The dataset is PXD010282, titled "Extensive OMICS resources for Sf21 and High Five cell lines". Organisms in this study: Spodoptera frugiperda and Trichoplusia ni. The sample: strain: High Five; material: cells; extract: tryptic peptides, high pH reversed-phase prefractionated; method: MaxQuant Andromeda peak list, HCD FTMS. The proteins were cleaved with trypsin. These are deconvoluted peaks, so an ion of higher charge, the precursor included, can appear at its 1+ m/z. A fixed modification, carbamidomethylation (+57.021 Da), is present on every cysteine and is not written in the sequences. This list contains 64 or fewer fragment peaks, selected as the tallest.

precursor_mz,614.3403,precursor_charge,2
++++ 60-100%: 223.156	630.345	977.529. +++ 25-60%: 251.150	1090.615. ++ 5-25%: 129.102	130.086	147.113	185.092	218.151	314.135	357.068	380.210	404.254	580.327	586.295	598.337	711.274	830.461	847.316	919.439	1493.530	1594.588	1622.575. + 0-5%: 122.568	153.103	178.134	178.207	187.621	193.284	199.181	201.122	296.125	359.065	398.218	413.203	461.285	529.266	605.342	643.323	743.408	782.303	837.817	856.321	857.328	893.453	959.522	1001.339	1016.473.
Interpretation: HIFTVPESVAK (99%)
Formula: C57H90N14O16 | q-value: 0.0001 | Measured neutral mass: 1226.666 Da
Peaks accounted for: 129.10 y1-H2O | 130.09 y1-NH3 | 147.11 y1 | 201.12 y2-NH3 | 218.15 y2 | 223.16 a2 | 251.15 b2 | 296.13 internal PES-H2O | 314.14 internal PES | 380.21 b3-H2O | 398.22 b3 | 404.25 y4 | 413.20 internal VPES | 580.33 b5-H2O | 598.34 b5 | 630.35 y6 | 830.46 y8 | 893.45 b8-H2O | 959.52 y9-H2O | 977.53 y9 | 1090.62 y10